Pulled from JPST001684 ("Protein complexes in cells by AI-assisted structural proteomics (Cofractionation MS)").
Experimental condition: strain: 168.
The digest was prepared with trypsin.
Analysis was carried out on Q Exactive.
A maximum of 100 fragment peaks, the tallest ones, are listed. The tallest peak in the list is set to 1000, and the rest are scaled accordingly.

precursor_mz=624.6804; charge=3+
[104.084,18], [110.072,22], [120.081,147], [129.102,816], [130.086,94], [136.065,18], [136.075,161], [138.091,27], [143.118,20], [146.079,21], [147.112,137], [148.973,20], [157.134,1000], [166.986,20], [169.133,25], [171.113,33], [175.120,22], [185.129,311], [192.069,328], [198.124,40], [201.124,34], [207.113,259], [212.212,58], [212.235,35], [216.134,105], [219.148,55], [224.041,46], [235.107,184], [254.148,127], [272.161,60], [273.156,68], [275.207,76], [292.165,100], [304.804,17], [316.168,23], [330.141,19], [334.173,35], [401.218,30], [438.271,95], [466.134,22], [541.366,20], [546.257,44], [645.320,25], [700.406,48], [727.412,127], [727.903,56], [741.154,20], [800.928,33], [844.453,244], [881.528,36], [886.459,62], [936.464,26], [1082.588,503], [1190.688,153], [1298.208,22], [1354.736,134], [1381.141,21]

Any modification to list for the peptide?
Negative.

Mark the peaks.
147.112: y1 +K
275.207: y2 +K
438.271: y3 +Y
700.406: y5 +YV
886.459: y7 +GE
1082.588: y9 +PV
1354.736: y12 +GSK
727.412: y13++ +V
844.453: y15++ +SF
185.129: b2 +AI
272.161: b3 +S
129.102: y1-H2O
130.086: y1-NH3
254.148: b3-H2O
401.218: b4-H2O
157.134: a2
198.124: internal-SK-H2O
201.124: internal-IS
207.113: internal-SF-CO
216.134: internal-SK
235.107: internal-SF
273.156: internal-GSK
292.165: internal-YK
316.168: internal-SFV-H2O
334.173: internal-SFV
546.257: internal-PVGEY
645.320: internal-PVGEYV
120.081: F immonium
136.075: Y immonium

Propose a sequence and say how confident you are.
AISFVGSKPVGEYVYKK (firm)

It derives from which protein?
Malonate-semialdehyde dehydrogenase (iolA, P42412), residues 223 to 239.

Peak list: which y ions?
y1, y2, y3, y5, y7, y9, y12, y13 and y15.

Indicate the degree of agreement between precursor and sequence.
Error in ppm: 0.0 (calculated m/z 624.6804).